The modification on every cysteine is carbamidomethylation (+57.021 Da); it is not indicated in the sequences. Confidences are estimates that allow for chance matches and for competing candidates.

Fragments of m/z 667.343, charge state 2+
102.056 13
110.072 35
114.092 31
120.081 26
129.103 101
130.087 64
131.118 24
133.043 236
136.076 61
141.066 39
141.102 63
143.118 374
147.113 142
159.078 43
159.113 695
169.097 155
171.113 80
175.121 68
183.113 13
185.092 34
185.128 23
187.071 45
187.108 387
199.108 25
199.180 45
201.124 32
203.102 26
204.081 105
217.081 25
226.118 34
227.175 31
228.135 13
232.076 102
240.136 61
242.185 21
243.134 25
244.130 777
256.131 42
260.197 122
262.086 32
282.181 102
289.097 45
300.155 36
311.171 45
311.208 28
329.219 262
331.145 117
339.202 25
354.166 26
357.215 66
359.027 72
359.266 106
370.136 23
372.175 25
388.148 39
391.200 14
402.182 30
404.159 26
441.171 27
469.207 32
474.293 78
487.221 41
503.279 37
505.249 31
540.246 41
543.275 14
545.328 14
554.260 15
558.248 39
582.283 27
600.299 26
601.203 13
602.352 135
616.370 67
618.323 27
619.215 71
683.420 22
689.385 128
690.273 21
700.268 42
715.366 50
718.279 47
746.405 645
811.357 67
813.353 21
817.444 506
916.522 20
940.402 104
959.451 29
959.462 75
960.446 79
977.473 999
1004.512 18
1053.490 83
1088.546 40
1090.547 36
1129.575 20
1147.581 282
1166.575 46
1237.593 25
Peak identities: y1 +K 147.113, y2 +L 260.197, y3 +V 359.266, y4 +D 474.293, y5 +A 545.328, y6 +G 602.352, y7 +S 689.385, y8 +G 746.405, y9 +A 817.444, y10 +C 977.473, y12 +GI 1147.581, b2 +SV 187.108, b3 +G 244.130, b4 +I 357.215, y1-H2O 129.103, y1-NH3 130.087, y2-H2O 242.185, y10-H2O 959.462, y10-NH3 960.446, y12-H2O 1129.575, b2-H2O 169.097, b3-H2O 226.118, b4-H2O 339.202, a2 159.113, a4 329.219, int(GI-CO) 143.118, int(AD-CO) 159.078, int(GI) 171.113, int(AD) 187.071, int(CA-CO) 204.081, int(CA) 232.076, int(CAG) 289.097, int(GIC) 331.145, int(GICA) 402.182, imm(C(cam)) 133.043
Best match: SVGICAGSGADVLK - 0.99
Molecular formula: C55H96N16O20S
Calculated monoisotopic mass: 1332.6708 Da
Share of listed intensity explained: 75%
Cleavages seen: 12 of 13
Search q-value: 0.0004
Source protein: Uncharacterized protein (SMACR_06411, A0A8S8ZEP7)
Residues: 255-268
Measured neutral mass: 1332.671 Da

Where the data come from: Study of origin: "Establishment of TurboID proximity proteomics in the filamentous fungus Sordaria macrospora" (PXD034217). The biological source of the sample is Sordaria macrospora. Proteins were proteolysed with trypsin. Spectrometer: Q Exactive HF. Processing: isotope clusters collapsed and converted to charge 1; other peaks left as measured.